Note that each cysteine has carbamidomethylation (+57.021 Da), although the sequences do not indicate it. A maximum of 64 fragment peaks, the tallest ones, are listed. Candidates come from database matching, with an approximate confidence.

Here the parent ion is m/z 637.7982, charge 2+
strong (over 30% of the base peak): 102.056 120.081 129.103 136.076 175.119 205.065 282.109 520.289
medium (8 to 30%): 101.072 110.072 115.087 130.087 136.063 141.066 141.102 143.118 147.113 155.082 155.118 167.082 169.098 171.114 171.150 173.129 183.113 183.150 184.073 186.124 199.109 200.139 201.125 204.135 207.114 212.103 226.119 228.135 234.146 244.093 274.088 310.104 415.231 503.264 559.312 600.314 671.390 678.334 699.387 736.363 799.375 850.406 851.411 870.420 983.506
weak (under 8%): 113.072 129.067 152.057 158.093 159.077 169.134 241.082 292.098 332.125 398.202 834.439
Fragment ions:
175.119  y_1
799.375  y_7
870.420  y_8
983.506  y_9
205.065  b_2
292.098  b_3
158.093  y_1-NH3
141.066  b_2-CH4SO
274.088  b_3-H2O
120.081  imm. F
Likeliest peptide: M[+15.9949]GSIASSMATFR
Posterior probability: 90%
Mass error: +1.8 ppm
Intensity explained: 24%
Bonds covered: 5 of 11
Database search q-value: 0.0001
Protein: Mitochondrial import receptor subunit tom70 (tom70, P23231)
Location: 455-466
Species: Neurospora crassa
Measured neutral mass: 1273.582 Da
Stretches of unproven order: M1-G2, S6-F11

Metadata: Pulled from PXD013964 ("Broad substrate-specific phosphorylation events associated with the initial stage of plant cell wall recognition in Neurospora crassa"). The sample was taken from Neurospora crassa. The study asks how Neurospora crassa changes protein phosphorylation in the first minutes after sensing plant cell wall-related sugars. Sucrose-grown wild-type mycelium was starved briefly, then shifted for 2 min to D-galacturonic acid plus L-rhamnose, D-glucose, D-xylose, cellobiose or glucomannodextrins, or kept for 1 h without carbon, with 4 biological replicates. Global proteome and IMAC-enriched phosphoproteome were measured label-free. Protease used: trypsin. The mass spectrometer used for acquisition was Q Exactive.